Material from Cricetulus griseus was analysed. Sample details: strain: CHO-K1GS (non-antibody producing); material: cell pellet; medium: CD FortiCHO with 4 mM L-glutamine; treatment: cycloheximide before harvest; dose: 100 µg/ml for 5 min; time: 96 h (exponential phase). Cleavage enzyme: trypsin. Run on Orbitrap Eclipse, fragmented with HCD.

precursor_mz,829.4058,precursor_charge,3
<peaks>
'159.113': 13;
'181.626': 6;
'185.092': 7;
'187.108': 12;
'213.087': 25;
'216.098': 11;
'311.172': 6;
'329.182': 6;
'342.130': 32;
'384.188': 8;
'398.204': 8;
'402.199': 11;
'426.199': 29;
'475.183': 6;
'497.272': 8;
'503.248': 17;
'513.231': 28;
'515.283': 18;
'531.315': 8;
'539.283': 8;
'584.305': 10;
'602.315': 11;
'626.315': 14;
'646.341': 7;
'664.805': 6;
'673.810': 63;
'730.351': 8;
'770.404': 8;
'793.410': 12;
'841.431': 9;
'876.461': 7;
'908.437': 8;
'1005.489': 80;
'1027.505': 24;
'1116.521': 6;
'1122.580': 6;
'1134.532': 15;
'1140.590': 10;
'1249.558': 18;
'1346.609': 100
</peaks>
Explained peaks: 531.315 = y5, 646.341 = y6 +D, 793.410 = y7 +F, 908.437 = y8 +D, 1005.489 = y9 +P, 503.248 = y9 2+, 1134.532 = y10 +E, 1249.558 = y11 +D, 1346.609 = y12 +P, 673.810 = y12 2+, 730.351 = y13 2+ +L, 187.108 = b2 +SV, 402.199 = b4 +SQ, 515.283 = b5 +I, 602.315 = b6 +S, 770.404 = b8 +PA, 1027.505 = b11 +AAD, 1140.590 = b12 +L, 1116.521 = y10-H2O, 664.805 = y12-H2O 2+, 384.188 = b4-H2O, 497.272 = b5-H2O, 584.305 = b6-H2O, 1122.580 = b12-H2O, 159.113 = a2, 185.092 = internal-SP, 213.087 = internal-PD, 216.098 = internal-SQ, 311.172 = internal-PAAA, 329.182 = internal-SQI, 342.130 = internal-PDE, 426.199 = internal-PAAAD, 475.183 = internal-PDFD, 539.283 = internal-PAAADL
Rank 1: SVSQISPAAADLPDEPDFDEAALK 99%
Modifications: none; Monoisotopic mass: 2485.1860 Da; Precursor mass error: +3.8 ppm; Bond coverage: 14 of 23; Measured neutral mass: 2485.196 Da